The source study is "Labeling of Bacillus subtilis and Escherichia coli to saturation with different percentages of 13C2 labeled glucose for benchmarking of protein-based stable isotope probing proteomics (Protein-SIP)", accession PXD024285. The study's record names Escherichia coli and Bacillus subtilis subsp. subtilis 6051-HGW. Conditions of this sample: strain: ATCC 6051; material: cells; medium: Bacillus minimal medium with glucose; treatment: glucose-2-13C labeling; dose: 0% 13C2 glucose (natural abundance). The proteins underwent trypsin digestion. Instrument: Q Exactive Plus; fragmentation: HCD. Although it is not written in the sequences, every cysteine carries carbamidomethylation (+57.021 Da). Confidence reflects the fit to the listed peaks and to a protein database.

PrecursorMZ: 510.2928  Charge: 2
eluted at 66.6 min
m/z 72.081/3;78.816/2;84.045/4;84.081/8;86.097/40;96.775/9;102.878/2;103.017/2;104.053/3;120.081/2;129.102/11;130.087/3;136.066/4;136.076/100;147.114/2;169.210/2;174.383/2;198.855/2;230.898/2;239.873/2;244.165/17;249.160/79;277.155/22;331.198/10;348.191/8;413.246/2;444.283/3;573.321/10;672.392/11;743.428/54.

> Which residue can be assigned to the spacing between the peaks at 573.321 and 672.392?
The residue matching the gap of 99.071 is valine (V), residue mass 99.068.

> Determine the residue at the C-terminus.
Lysine, symbol K.

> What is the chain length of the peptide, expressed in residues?
9 residues long.

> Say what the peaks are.
147.114 = y1, 244.165 = y2, 331.198 = y3, 444.283 = y4, 573.321 = y5, 672.392 = y6, 743.428 = y7, 277.155 = b2, 348.191 = b3, 129.102 = y1-H2O, 130.087 = y1-NH3, 249.160 = a2, 72.081 = imm. V, 84.045 = imm. E-H2O, 84.081 = imm. K-NH3, 86.097 = imm. L/I, 136.076 = imm. Y

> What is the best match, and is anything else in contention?
YLAVELSPK (99%)

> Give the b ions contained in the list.
b2 and b3.